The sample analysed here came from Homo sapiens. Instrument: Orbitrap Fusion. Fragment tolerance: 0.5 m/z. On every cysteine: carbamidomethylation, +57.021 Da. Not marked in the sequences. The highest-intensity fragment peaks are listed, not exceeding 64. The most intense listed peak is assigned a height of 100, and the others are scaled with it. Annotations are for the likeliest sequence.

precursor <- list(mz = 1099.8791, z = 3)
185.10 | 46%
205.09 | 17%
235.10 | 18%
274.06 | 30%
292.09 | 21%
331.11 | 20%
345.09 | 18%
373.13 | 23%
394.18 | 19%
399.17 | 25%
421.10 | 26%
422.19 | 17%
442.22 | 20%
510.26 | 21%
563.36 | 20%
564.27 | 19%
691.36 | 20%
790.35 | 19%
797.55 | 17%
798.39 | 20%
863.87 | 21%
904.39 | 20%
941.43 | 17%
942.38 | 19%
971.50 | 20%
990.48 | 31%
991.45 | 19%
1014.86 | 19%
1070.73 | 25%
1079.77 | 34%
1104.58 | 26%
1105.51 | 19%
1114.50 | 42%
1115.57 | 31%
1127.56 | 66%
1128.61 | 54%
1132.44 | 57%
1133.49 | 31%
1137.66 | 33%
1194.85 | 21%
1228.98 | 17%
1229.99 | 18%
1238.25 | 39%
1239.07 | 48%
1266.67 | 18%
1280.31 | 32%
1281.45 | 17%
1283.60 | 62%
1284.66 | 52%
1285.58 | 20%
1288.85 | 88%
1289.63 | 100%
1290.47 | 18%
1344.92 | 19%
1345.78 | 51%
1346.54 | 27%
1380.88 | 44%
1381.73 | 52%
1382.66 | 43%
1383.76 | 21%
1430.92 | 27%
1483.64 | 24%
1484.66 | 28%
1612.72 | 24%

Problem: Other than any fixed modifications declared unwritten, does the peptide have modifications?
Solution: Yes, the following: a heavy SILAC label on R30.

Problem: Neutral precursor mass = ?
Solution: 3296.615 Da, i.e. (m/z − 1.00728) × 3.

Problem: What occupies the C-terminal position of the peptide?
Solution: R, arginine.

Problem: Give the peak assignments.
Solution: 185.10: y1 +R[Label:13C(6)15N(4)], 563.36: y4 +QLH, 691.36: y5 +Q, 790.35: y6 +V, 990.48: y8 +SI, 1127.56: y9 +H, 1283.60: y11 +GV, 1483.64: y13 +TV, 971.50: y17 2+, 1014.86: y18 2+ +S, 1079.77: y19 2+ +E, 1194.85: y21 2+ +DD, 1238.25: y22 2+ +S, 1288.85: y23 2+ +T, 1344.92: y24 2+ +I, 1380.88: y25 2+ +A, 205.09: b2 +GF, 292.09: b3 +S, 1484.66: b14, 1266.67: y11-NH3, 1228.98: y22-H2O 2+, 274.06: b3-H2O, 421.10: b4-H2O, 510.26: a5, 991.45: y8 isotope, 1128.61: y9 isotope, 1284.66: y11 isotope

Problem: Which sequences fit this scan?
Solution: {"GFSFVAITSDDESQAMQTVGVHSIVQQLHR[Label:13C(6)15N(4)]": 0.99}

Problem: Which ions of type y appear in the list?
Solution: y1, y4, y5, y6, y8, y9, y11, y13, y17, y18, y19, y21, y22, y23, y24 and y25.

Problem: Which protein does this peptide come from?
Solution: Ribosomal protein S6 kinase alpha-3 (RPS6KA3, P51812), residues 384 to 413.

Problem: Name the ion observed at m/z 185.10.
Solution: The signal at m/z 185.10 corresponds to y1, namely the last residue (R), charge 1+.

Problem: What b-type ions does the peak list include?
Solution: b2, b3 and b14.